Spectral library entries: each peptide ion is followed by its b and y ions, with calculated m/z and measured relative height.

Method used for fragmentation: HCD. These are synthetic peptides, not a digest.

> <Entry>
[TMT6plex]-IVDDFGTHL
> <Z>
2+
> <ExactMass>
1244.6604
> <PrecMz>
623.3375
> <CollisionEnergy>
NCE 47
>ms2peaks
- 269.161;50 y2
- 343.254;68 b1
- 370.208;3 y3
- 427.230;2 y4
- 442.323;23 b2
- 557.350;40 b3
- 574.298;1 y5
- 672.377;100 b4
- 819.445;13 b5
- 876.466;16 b6
- 977.514;1 b7
//

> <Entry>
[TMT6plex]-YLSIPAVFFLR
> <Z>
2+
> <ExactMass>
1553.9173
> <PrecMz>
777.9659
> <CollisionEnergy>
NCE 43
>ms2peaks
- 175.119;78 y1
- 288.203;12 y2
- 393.234;88 b1
- 435.271;8 y3
- 506.318;55 b2
- 582.340;11 y4
- 593.350;100 b3
- 681.408;6 y5
- 706.434;76 b4
- 752.445;3 y6
- 803.486;5 b5
- 849.498;45 y7
- 874.524;39 b6
- 962.582;8 y8
- 973.592;13 b7
- 1049.614;17 y9
- 1120.660;3 b8
- 1162.698;21 y10
//

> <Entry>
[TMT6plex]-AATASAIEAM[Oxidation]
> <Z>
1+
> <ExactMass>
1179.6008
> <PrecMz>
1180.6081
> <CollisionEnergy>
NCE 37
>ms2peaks
- 166.053;5 y1
- 237.090;3 y2
- 301.207;34 b1
- 372.244;40 b2
- 473.292;57 b3
- 544.329;55 b4
- 631.361;100 b5
- 702.398;94 b6
- 815.482;44 b7
- 944.525;31 b8
- 1015.562;6 b9
//